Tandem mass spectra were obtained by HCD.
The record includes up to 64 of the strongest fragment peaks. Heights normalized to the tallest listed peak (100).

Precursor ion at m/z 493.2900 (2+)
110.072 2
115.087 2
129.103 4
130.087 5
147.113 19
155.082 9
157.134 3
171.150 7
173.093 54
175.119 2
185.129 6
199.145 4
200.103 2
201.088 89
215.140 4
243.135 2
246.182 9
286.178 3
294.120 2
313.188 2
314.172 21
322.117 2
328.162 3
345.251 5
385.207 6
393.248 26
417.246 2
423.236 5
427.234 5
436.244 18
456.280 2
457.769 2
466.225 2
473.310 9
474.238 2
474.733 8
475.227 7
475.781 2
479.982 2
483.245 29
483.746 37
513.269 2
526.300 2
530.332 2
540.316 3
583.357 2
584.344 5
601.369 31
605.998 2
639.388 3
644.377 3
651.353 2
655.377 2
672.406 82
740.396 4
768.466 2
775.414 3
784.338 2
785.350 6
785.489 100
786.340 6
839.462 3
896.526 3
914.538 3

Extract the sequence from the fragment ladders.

Precursor at m/z 493.2900 and 2+, hence neutral mass 984.565 Da.

y series, reading in from the C-terminus, initial value water plus a proton (19.018):
y1 147.113: +128.095 = K
y2 246.182: +99.069 = V
y3 345.251: +99.069 = V
y4 473.310: +128.059 = Q
y5 601.369: +128.059 = Q
y6 672.406: +71.037 = A
y7 785.489: +113.083 = L/I
y8 914.538: +129.049 = E
What is left from the last y ion to MH+: 71.03 = A

b ions, from the N-terminus, starting at a proton (1.007):
b2 201.088: +200.081 = maybe A + E; order not shown
b3 314.172: +113.084 = L/I
b4 385.207: +71.035 = A
b5 513.269: +128.062 = Q
b7 740.396: +227.127 = maybe A + R, or L/I + N, or Q + V; order not shown
b8 839.462: +99.066 = V
Step from the last b ion to MH+ less water: 128.10 = K

AELAQQVVK, calculated mass 984.560 Da, is the peptide that was matched. The steps do not tell L from I, so the letters chosen there are not shown by the ladders.

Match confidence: firm
What each peak is: 147.113: y1 | 246.182: y2 | 345.251: y3 | 473.310: y4 | 601.369: y5 | 672.406: y6 | 785.489: y7 | 393.248: y7 2+ | 914.538: y8 | 457.769: y8 2+ | 201.088: b2 | 314.172: b3 | 385.207: b4 | 513.269: b5 | 740.396: b7 | 839.462: b8 | 129.103: y1-H2O | 130.087: y1-NH3 | 456.280: y4-NH3 | 584.344: y5-NH3 | 655.377: y6-NH3 | 768.466: y7-NH3 | 896.526: y8-H2O | 173.093: a2 | 286.178: a3 | 157.134: internal-LA-CO | 171.150: internal-VV-CO | 185.129: internal-LA | 199.145: internal-VV | 200.103: internal-AQ | 215.140: internal-EL-CO | 243.135: internal-EL | 313.188: internal-LAQ | 328.162: internal-AQQ | 427.234: internal-AQQV